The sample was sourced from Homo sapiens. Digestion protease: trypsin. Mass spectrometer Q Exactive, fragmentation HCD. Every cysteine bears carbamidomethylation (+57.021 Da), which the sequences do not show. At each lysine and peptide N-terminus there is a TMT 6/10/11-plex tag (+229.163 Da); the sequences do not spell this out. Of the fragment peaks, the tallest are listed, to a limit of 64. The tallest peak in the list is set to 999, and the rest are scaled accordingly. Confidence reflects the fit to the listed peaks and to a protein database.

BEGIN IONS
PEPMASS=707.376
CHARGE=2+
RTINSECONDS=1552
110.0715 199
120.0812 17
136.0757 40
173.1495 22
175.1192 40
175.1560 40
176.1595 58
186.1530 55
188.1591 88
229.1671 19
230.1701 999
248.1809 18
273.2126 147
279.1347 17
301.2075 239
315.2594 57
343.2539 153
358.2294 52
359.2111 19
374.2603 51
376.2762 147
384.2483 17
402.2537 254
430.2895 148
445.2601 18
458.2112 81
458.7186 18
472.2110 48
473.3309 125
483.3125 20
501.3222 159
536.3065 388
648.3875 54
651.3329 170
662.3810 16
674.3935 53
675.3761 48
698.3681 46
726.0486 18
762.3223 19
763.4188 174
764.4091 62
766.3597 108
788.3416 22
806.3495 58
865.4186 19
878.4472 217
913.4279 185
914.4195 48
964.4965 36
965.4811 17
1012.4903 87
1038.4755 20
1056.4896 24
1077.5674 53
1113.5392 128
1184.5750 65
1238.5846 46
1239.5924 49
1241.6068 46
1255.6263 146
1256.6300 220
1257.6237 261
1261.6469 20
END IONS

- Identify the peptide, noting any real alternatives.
  1. ATVFDDCK (prob. 99%)

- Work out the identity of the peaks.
  imm(F)	120.0812
cleaved tag	230.1701
a1	273.2126
b1	301.2075
a2	374.2603
y1	376.2762
b2-H2O	384.2483
b2	402.2537
a3	473.3309
b3-H2O	483.3125
b3	501.3222
y2	536.3065
b4	648.3875
y3	651.3329
p-H2O++	698.3681
b5	763.4188
y4	766.3597
b6	878.4472
y5	913.4279
y6	1012.4903
b7	1038.4755
y7	1113.5392

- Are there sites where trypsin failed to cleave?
  It has none.

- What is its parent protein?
  Syntaxin-binding protein 3 (STXBP3, O00186), residues 20 to 27.